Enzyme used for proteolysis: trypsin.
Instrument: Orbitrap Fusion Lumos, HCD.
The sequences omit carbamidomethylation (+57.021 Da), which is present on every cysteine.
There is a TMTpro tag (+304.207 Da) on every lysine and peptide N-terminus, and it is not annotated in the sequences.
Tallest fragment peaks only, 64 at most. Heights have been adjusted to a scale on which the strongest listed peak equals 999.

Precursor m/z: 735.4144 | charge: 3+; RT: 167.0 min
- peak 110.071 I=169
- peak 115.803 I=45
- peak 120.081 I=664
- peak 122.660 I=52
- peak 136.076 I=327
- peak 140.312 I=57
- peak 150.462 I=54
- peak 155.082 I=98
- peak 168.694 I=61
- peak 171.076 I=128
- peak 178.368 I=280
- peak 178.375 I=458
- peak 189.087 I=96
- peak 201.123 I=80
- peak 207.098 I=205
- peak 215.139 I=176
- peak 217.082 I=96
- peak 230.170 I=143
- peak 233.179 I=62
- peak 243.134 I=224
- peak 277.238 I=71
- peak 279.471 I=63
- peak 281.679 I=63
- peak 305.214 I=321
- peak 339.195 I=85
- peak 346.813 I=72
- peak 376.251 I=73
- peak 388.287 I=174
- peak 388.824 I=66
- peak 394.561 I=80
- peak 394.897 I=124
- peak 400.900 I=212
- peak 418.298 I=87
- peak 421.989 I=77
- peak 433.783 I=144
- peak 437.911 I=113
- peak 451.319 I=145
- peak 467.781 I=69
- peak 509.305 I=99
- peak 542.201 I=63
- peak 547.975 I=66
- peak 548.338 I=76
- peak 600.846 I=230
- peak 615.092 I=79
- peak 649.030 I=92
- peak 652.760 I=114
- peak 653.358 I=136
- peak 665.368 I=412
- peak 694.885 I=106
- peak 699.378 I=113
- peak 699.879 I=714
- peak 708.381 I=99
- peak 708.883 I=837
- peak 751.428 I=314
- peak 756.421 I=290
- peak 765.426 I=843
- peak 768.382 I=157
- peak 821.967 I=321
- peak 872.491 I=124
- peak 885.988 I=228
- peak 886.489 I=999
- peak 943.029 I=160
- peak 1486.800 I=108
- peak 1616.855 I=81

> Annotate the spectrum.
207.098 (y2 +TS); 509.305 (b2 +GF); 653.358 (b4 +GS); 768.382 (b5 +D); 600.846 (b6++ +K); 665.368 (b7++ +E); 708.883 (b8++ +S); 765.426 (b9++ +I); 821.967 (b10++ +L); 886.489 (b11++ +E); 943.029 (b12++ +L); 189.087 (y2-H2O); 699.879 (b8-H2O++); 756.421 (b9-H2O++); 201.123 (SI internal); 215.139 (IT internal); 217.082 (ES internal); 243.134 (LE internal); 548.338 (DK internal); 120.081 (F immonium); 305.214 (cleaved tag)

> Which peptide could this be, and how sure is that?
GFGSDKESILELITS
Reliability: 99%

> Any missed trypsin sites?
Missed after K6; count 1.

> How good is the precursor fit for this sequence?
Using the theoretical m/z of 735.4150, one obtains an error of -0.9 ppm.